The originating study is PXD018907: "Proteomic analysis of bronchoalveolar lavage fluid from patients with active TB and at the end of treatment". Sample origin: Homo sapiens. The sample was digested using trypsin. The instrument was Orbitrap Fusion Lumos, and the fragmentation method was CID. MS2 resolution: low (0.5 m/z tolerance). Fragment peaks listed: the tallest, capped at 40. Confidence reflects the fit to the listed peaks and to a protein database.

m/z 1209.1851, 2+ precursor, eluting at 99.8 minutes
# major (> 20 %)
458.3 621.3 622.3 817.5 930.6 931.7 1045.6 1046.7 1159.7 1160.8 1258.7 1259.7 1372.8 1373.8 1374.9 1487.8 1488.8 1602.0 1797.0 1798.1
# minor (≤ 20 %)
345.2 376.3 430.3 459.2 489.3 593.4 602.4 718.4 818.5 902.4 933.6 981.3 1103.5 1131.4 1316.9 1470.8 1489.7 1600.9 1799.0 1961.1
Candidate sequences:
1. [TMT6plex]-DLYPVIN[Deamidated]GGVPETTELLK[TMT6plex] (fairly high)
Formula: C105[13C]8H183N21[15N]2O34; Theoretical neutral mass: 2416.3507 Da; Error: +2.1 ppm; Intensity explained: 53%; Cleavages seen: 12 of 17; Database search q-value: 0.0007; Protein's organism: Homo sapiens; Neutral mass: 2416.356 Da; Stretches of unproven order: G8-V10, P11-E12, T13-E15
Fragment ions: {"b(1)": 345.2, "y(1)": 376.3, "a(2)": 430.3, "b(2)": 458.3, "b(2) M+1": 459.2, "y(2)": 489.3, "a(3)": 593.4, "y(3)": 602.4, "b(3)": 621.3, "b(3) M+1": 622.3, "b(4)": 718.4, "b(5)": 817.5, "b(5) M+1": 818.5, "a(6)": 902.4, "b(6)": 930.6, "b(6) M+1": 931.7, "y(6)": 933.6, "b(7)": 1045.6, "y(8)": 1159.7, "y(9) or b(10)": 1258.7, "y(11)": 1372.8, "y(12)-NH3": 1470.8, "y(12)": 1487.8, "y(13)": 1600.9, "y(15)": 1797.0}